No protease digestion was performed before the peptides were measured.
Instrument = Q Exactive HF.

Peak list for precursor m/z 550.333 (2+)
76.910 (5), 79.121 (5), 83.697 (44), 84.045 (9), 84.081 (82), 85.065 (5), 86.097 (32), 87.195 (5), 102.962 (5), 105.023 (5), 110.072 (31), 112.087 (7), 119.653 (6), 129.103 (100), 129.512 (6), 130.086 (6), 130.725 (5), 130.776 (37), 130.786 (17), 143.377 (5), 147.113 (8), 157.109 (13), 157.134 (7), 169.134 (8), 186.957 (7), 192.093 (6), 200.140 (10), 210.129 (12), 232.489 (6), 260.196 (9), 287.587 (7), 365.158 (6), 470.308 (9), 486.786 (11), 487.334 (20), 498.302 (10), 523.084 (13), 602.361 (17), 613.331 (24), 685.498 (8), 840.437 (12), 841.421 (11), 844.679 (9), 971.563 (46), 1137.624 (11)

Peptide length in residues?
9 residues in total.

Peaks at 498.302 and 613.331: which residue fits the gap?
Measured gap 115.029 versus residue mass 115.027: a match to aspartate (D).

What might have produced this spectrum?
RVLEDRALK (confident)

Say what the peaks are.
147.11  y1
260.20  y2
487.33  y4
602.36  y5
498.30  b4
613.33  b5
129.10  y1-H2O
130.09  y1-NH3
470.31  y4-NH3
84.05  Imm-E-H2O
84.08  Imm-K-NH3
86.10  Imm-L/I
112.09  Imm-R-NH3

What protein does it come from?
Uncharacterized aarF domain-containing protein kinase 5 (ADCK5, Q3MIX3), residues 168 to 176.

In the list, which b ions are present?
b4 and b5.